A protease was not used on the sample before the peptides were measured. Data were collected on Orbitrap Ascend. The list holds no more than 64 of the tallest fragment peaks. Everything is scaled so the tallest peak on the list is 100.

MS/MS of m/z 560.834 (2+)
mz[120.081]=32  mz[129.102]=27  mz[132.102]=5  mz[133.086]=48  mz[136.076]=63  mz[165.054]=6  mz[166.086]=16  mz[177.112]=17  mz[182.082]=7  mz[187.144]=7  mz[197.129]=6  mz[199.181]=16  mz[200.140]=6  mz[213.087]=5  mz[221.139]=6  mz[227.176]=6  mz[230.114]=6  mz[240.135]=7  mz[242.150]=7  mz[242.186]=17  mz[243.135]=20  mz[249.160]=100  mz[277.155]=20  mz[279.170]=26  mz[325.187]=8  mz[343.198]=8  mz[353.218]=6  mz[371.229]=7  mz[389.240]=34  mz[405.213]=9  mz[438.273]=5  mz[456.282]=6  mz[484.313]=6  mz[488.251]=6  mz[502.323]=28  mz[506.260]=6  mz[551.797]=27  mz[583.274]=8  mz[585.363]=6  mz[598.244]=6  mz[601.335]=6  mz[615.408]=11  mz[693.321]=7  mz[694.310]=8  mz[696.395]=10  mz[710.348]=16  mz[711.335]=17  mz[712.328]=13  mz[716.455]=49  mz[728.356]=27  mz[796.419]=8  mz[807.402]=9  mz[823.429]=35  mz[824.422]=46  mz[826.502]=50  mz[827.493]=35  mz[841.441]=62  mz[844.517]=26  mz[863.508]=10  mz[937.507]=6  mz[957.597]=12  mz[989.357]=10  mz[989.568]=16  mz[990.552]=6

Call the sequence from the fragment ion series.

Neutral mass 1119.653 Da (precursor m/z 560.834, 2+).

y ladder as read from the C-terminus, with water plus a proton (19.018) as the base:
y1 132.102: +113.084 = L/I
y3 389.240: +257.138 = perhaps E + K, or R + T (order unknown)
y4 502.323: +113.083 = L/I
y5 615.408: +113.085 = L/I
y6 716.455: +101.047 = T
y7 844.517: +128.062 = Q
y8 957.597: +113.080 = L/I
The last y ion falls 163.06 short of MH+, which corresponds to Y

The b ions, taken from the N-terminus, build up from a proton (1.007):
b2 277.155: +276.148 = perhaps L/I + Y (order unknown)
b3 405.213: +128.058 = Q
b4 506.260: +101.047 = T
b? 989.568: +483.308 = a gap, not read here
MH+ - H2O - last b ion: 113.08 = L/I

So far the sequence reads YLQTLL<257.138>L, with masses in place of the unread parts. L is written for L/I.

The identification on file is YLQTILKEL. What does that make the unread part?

KE weighs 257.138, for the gap of 257.138.
Calculated mass 1119.654 Da; observed 1119.653 Da.

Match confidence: very strong, 99%
Explained peaks: 132.10 (y1), 136.08 (immonium Y), 199.18 (IL-CO internal), 227.18 (IL internal), 230.11 (QT internal), 242.15 (LQ internal), 242.19 (LK internal), 243.14 (y2-H2O), 249.16 (a2), 277.16 (b2), 325.19 (LQT-H2O internal), 343.20 (LQT internal), 371.23 (y3-H2O), 389.24 (y3), 405.21 (b3), 456.28 (LQTI internal), 484.31 (y4-H2O), 488.25 (b4-H2O), 502.32 (y4), 506.26 (b4), 601.34 (b5-H2O), 615.41 (y5), 716.46 (y6), 826.50 (y7-H2O), 827.49 (y7-NH3), 844.52 (y7), 957.60 (y8), 989.57 (b8)